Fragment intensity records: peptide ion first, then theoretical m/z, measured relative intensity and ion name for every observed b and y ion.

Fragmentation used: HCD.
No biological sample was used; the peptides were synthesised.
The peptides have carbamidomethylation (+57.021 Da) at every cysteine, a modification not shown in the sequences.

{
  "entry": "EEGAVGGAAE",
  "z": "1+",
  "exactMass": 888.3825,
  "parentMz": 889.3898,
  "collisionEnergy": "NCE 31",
  "mz_values": [148.060,219.098,259.092,290.135,316.114,347.156,387.151,404.178,486.219,503.246,543.241,600.262,631.305,671.299,742.337],
  "intensity_values": [0.108,0.473,0.176,0.095,0.500,0.122,1.000,0.419,0.338,0.473,0.068,0.135,0.095,0.311,0.149],
  "ion": ["y1","y2","b2","y3","b3","y4","b4","y5","b5","y6","b6","b7","y8","b8","b9"]
}

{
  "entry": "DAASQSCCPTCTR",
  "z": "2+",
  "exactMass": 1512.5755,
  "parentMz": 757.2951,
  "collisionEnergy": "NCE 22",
  "mz_values": [175.119,187.071,258.108,276.167,345.140,436.197,473.199,521.199,537.245,560.231,585.228,628.744,634.298,664.263,699.782,720.262,794.328,880.292,954.359,977.345,1041.391,1078.393,1169.450,1238.423,1256.482,1327.519,1339.471],
  "intensity_values": [0.100,0.180,0.330,0.180,0.220,0.200,0.240,0.020,0.040,0.190,0.250,0.920,0.860,0.620,0.040,0.130,0.490,0.260,0.430,0.010,1.000,0.080,0.280,0.070,0.220,0.020,0.040],
  "ion": ["y1","b2","b3","y2","b4","y3","b5","y8(2+)","y4","b6","y9(2+)","y10(2+)","y5","y11(2+)","y12(2+)","b7","y6","b8","y7","b9","y8","b10","y9","b11","y10","y11","b12"]
}

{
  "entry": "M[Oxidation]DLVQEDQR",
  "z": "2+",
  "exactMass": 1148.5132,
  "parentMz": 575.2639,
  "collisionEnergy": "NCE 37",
  "mz_values": [175.119,263.070,303.178,376.154,418.204,475.222,547.247,675.306,774.374,887.458,1002.485],
  "intensity_values": [0.150,0.680,1.000,0.530,0.090,0.020,0.170,0.600,0.630,0.240,0.110],
  "ion": ["y1","b2","y2","b3","y3","b4","y4","y5","y6","y7","y8"]
}

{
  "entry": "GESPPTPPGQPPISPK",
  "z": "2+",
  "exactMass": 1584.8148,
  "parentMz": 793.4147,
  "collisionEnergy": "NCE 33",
  "mz_values": [147.113,187.071,244.166,274.103,331.198,371.156,460.764,468.209,509.290,541.334,559.814,569.257,608.340,638.387,656.867,823.467,920.520,948.442,1017.573,1118.620,1215.673,1312.726],
  "intensity_values": [0.040,0.060,0.280,0.060,0.170,0.030,0.050,0.020,0.490,0.030,0.020,0.130,0.030,0.660,0.900,0.100,0.200,0.050,1.000,0.090,0.220,0.040],
  "ion": ["y1","b2","y2","b3","y3","b4","y9(2+)","b5","y10(2+)","y5","y11(2+)","b6","y12(2+)","y6","y13(2+)","y8","y9","b10","y10","y11","y12","y13"]
}

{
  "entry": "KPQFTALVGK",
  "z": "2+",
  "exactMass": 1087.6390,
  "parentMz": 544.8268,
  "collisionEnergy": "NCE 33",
  "mz_values": [147.113,204.134,226.155,303.203,337.187,354.214,416.287,432.253,471.774,480.779,487.324,501.282,588.372,602.330,673.367,735.440,786.451,863.499,885.519,942.541,960.551],
  "intensity_values": [0.280,1.000,0.160,0.340,0.030,0.070,0.090,0.020,0.010,0.580,0.070,0.040,0.140,0.040,0.370,0.330,0.730,0.240,0.370,0.130,0.620],
  "ion": ["y1","y2","b2","y3","b6(2+)","b3","y4","y8(2+)","b9(2+)","y9(2+)","y5","b4","y6","b5","b6","y7","b7","y8","b8","b9","y9"]
}

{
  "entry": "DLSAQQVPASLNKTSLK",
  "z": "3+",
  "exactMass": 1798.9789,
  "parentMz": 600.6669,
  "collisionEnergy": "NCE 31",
  "mz_values": [147.113,229.118,260.197,316.150,347.229,387.187,445.769,448.277,481.287,515.246,529.814,576.372,579.348,690.414,707.407,742.373,742.925,786.441,803.499,890.531,961.568,1058.620,1157.689,1285.747],
  "intensity_values": [0.171,0.355,0.039,0.105,0.039,0.026,0.026,0.039,0.013,0.053,0.658,0.039,0.145,0.118,0.066,0.026,0.105,0.197,0.039,0.092,0.079,1.000,0.092,0.039],
  "ion": ["y1","b2","y2","b3","y3","b4","y8(2+)","y4","y9(2+)","b5","y10(2+)","y5","y11(2+)","y6","y13(2+)","b7","y14(2+)","y15(2+)","y7","y8","y9","y10","y11","y12"]
}

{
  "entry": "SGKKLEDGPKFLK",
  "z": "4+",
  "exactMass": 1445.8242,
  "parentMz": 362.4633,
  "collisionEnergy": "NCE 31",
  "mz_values": [145.061,147.113,201.129,204.136,257.671,260.197,273.156,316.710,322.192,345.221,347.529,379.706,392.233,396.552,401.251,402.734,407.265,408.217,434.247,434.931,453.938,456.743,467.256,514.335,520.790,523.798,535.360,587.845,594.325,632.413,643.377,689.434,758.404,804.461,815.426,933.504,1046.588],
  "intensity_values": [0.160,1.000,0.020,0.140,0.050,0.500,0.090,0.140,0.100,0.830,0.030,0.200,0.060,0.170,0.110,0.170,0.590,0.270,0.080,0.110,0.500,0.130,0.150,0.080,0.280,0.200,0.140,0.270,0.130,0.060,0.160,0.120,0.050,0.090,0.200,0.070,0.040],
  "ion": ["b2","y1","b4(2+)","y3(2+)","b5(2+)","y2","b3","y5(2+)","b6(2+)","y6(2+)","b10(3+)","b7(2+)","y10(3+)","b11(3+)","b4","y7(2+)","y3","b8(2+)","b12(3+)","y11(3+)","y12(3+)","b9(2+)","y8(2+)","b5","b10(2+)","y9(2+)","y4","y10(2+)","b11(2+)","y5","b6","y6","b7","y7","b8","y8","y9"]
}

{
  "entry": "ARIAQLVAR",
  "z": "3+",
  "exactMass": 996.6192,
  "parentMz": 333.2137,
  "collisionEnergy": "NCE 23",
  "mz_values": [173.116,175.119,206.637,228.146,229.658,246.156,270.666,327.208,341.230,345.224,412.267,458.309,540.325,586.367,653.409],
  "intensity_values": [0.120,0.150,0.030,0.080,0.050,0.730,0.200,0.040,0.160,1.000,0.310,0.430,0.420,0.020,0.120],
  "ion": ["y3(2+)","y1","b4(2+)","b2","y4(2+)","y2","b5(2+)","b6(2+)","b3","y3","b4","y4","b5","y5","b6"]
}

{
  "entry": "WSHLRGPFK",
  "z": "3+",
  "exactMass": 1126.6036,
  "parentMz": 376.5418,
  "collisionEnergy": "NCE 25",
  "mz_values": [147.113,274.119,294.181,302.682,359.224,427.753,448.255,471.269,491.256,604.357,717.441],
  "intensity_values": [0.126,0.034,0.034,0.023,0.057,0.322,0.034,1.000,0.149,0.034,0.103],
  "ion": ["y1","b2","y2","y5(2+)","y6(2+)","y7(2+)","y4","y8(2+)","b8(2+)","y5","y6"]
}

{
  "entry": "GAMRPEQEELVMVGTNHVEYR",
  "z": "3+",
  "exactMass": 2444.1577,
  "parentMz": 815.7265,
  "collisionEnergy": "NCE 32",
  "mz_values": [175.119,338.182,352.180,409.201,416.207,450.206,459.725,467.225,488.236,514.727,537.770,566.293,571.269,603.290,620.803,642.303,652.824,686.323,703.352,709.366,770.361,817.395,899.404,918.443,940.443,975.464,989.977,1028.447,1054.499,1074.533,1141.531,1205.573,1240.599,1304.642,1371.640,1470.708,1527.729,1546.768],
  "intensity_values": [0.070,0.280,0.090,0.030,0.100,0.120,0.040,0.120,0.180,0.400,0.160,0.130,0.410,0.120,0.150,0.090,0.030,0.040,0.140,0.020,0.110,0.130,0.180,0.190,0.050,1.000,0.020,0.710,0.030,0.540,0.570,0.570,0.340,0.150,0.180,0.060,0.020,0.020],
  "ion": ["y1","y2","y5(2+)","y6(2+)","b4","b8(2+)","y7(2+)","y3","y8(2+)","b9(2+)","y9(2+)","y4","b10(2+)","y10(2+)","b11(2+)","b6","y11(2+)","b12(2+)","y5","y12(2+)","b7","y6","b8","y7","b17(2+)","y8","b18(2+)","b9","b19(2+)","y9","b10","y10","b11","y11","b12","b13","b14","y13"]
}

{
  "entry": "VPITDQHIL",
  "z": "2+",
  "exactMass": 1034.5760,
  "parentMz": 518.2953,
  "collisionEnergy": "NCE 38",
  "mz_values": [132.102,197.128,245.186,310.213,382.245,396.206,411.260,468.761,510.303,526.287,625.330,654.346,726.378,791.405,839.462,936.515],
  "intensity_values": [0.062,0.656,0.234,0.062,0.562,0.094,0.031,0.391,0.188,0.078,0.172,0.234,1.000,0.172,0.438,0.156],
  "ion": ["y1","b2","y2","b3","y3","b7(2+)","b4","y8(2+)","y4","b5","y5","b6","y6","b7","y7","y8"]
}

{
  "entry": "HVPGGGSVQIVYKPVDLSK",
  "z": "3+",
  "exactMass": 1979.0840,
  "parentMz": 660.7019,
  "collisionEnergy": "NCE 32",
  "mz_values": [147.113,234.145,237.135,346.180,347.229,410.209,462.256,466.751,592.284,658.377,691.352,786.472,795.448,819.411,823.959,872.486,922.020,932.495,949.535,1031.563,1048.604,1161.688,1289.746,1388.815],
  "intensity_values": [0.070,0.090,1.000,0.020,0.100,0.020,0.070,0.020,0.050,0.330,0.020,0.100,0.120,0.060,0.030,0.720,0.020,0.030,0.140,0.020,0.130,0.070,0.050,0.010],
  "ion": ["y1","y2","b2","b8(2+)","y3","b9(2+)","y4","b10(2+)","b7","y6","b8","y7","y15(2+)","b9","y16(2+)","y17(2+)","y18(2+)","b10","y8","b11","y9","y10","y11","y12"]
}

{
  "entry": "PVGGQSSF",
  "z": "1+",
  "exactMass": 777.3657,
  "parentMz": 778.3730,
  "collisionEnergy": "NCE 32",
  "mz_values": [166.086,197.128,253.118,254.150,311.171,340.150,439.230,468.209,526.262,582.252,613.294,681.320],
  "intensity_values": [0.280,0.780,0.190,0.630,0.780,0.400,1.000,0.160,0.430,0.240,0.240,0.180],
  "ion": ["y1","b2","y2","b3","b4","y3","b5","y4","b6","y6","b7","y7"]
}

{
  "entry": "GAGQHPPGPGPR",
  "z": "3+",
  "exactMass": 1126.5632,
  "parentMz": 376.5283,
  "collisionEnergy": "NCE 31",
  "mz_values": [129.066,175.119,186.087,213.627,272.172,290.664,329.193,339.190,407.720,426.246,451.205,483.267,500.260,580.320,677.373,814.432],
  "intensity_values": [0.230,0.050,0.050,0.110,0.050,0.090,0.080,0.390,0.150,0.150,0.010,0.180,0.070,0.340,1.000,0.070],
  "ion": ["b2","y1","b3","y4(2+)","y2","y6(2+)","y3","y7(2+)","y8(2+)","y4","b5","y5","y10(2+)","y6","y7","y8"]
}